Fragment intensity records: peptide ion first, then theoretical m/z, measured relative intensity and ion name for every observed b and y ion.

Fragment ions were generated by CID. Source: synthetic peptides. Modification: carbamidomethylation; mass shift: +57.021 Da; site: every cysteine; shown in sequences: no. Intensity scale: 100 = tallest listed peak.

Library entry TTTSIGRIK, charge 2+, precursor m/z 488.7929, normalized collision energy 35
(147.11 3) <y_1>
(203.10 18) <b_2>
(237.16 1) <y_4++>
(260.20 3) <y_2>
(293.71 2) <y_5++>
(304.15 1) <b_3>
(337.22 5) <y_6++>
(359.20 2) <b_7++>
(387.75 100) <y_7++>
(391.18 4) <b_4>
(416.30 5) <y_3>
(438.27 21) <y_8++>
(473.32 71) <y_4>
(504.27 1) <b_5>
(561.29 1) <b_6>
(586.40 29) <y_5>
(673.44 54) <y_6>
(717.39 11) <b_7>
(774.48 57) <y_7>
(830.47 19) <b_8>
(875.53 1) <y_8>

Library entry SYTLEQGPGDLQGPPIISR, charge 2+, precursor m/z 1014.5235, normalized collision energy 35
(352.15 2) <b_3>
(375.24 14) <y_3>
(465.23 2) <b_4>
(488.32 2) <y_4>
(548.31 1) <y_10++>
(585.37 5) <y_5>
(594.28 5) <b_5>
(653.86 1) <y_13++>
(682.42 57) <y_6>
(717.89 12) <y_14++>
(722.34 15) <b_6>
(739.45 100) <y_7>
(779.36 16) <b_7>
(782.41 7) <y_15++>
(838.95 17) <y_16++>
(867.50 30) <y_8>
(876.41 3) <b_8>
(889.48 16) <y_17++>
(933.43 3) <b_9>
(980.59 28) <y_9>
(1048.46 15) <b_10>
(1095.62 8) <y_10>
(1152.64 2) <y_11>
(1161.54 12) <b_11>
(1249.69 60) <y_12>
(1289.60 45) <b_12>
(1306.71 70) <y_13>
(1346.62 24) <b_13>
(1434.77 16) <y_14>
(1443.68 1) <b_14>
(1563.81 7) <y_15>
(1653.81 27) <b_16>
(1766.90 19) <b_17>
(1853.93 5) <b_18>

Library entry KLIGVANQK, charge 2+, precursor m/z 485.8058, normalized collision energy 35
(147.11 5) <y_1>
(242.19 12) <b_2>
(256.18 1) <b_5++>
(275.17 2) <y_2>
(355.27 20) <b_3>
(365.22 2) <y_7++>
(389.21 5) <y_3>
(412.29 9) <b_4>
(421.76 4) <y_8++>
(460.25 29) <y_4>
(511.36 23) <b_5>
(559.32 10) <y_5>
(582.40 7) <b_6>
(616.34 59) <y_6>
(696.44 8) <b_7>
(729.43 100) <y_7>
(824.50 22) <b_8>
(842.51 75) <y_8>

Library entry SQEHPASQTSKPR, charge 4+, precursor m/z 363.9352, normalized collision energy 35
(134.09 1) <y_3+++>
(163.10 1) <y_4+++>
(175.12 2) <y_1>
(216.10 14) <b_2>
(239.47 1) <y_6+++>
(241.60 2) <b_4++>
(244.15 1) <y_4++>
(272.17 4) <y_2>
(290.13 1) <b_5++>
(292.16 2) <y_8+++>
(294.68 1) <y_5++>
(324.51 100) <y_9+++>
(345.14 4) <b_3>
(369.16 1) <b_7++>
(370.20 3) <y_10+++>
(400.27 2) <y_3>
(402.22 6) <y_7++>
(413.21 88) <y_11+++>
(426.87 1) <b_12+++>
(433.19 1) <b_8++>
(437.74 4) <y_8++>
(455.90 10) <y_12+++>
(482.20 8) <b_4>
(486.27 49) <y_9++>
(487.30 5) <y_4>
(527.23 1) <b_10++>
(554.80 1) <y_10++>
(579.25 1) <b_5>
(588.35 1) <y_5>
(591.28 1) <b_11++>
(619.32 1) <y_11++>
(639.81 1) <b_12++>
(650.29 1) <b_6>
(683.35 1) <y_12++>
(803.44 1) <y_7>
(865.38 1) <b_8>

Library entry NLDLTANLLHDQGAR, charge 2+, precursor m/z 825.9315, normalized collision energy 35
(246.16 1) <y_2>
(303.18 5) <y_3>
(343.16 12) <b_3>
(431.24 53) <y_4>
(455.25 1) <y_8++>
(456.25 4) <b_4>
(512.27 6) <y_9++>
(546.26 42) <y_5>
(553.30 1) <b_10++>
(557.29 6) <b_5>
(598.31 16) <y_11++>
(628.33 9) <b_6>
(654.85 52) <y_12++>
(674.85 1) <b_12++>
(683.32 100) <y_6>
(703.36 6) <b_13++>
(712.37 51) <y_13++>
(742.37 6) <b_7>
(768.91 11) <y_14++>
(796.41 72) <y_7>
(855.46 20) <b_8>
(909.49 30) <y_8>
(968.54 15) <b_9>
(1023.53 51) <y_9>
(1094.57 55) <y_10>
(1105.60 28) <b_10>
(1195.62 50) <y_11>
(1220.63 47) <b_11>
(1308.70 12) <y_12>
(1348.69 10) <b_12>
(1405.71 2) <b_13>
(1423.73 11) <y_13>
(1476.74 7) <b_14>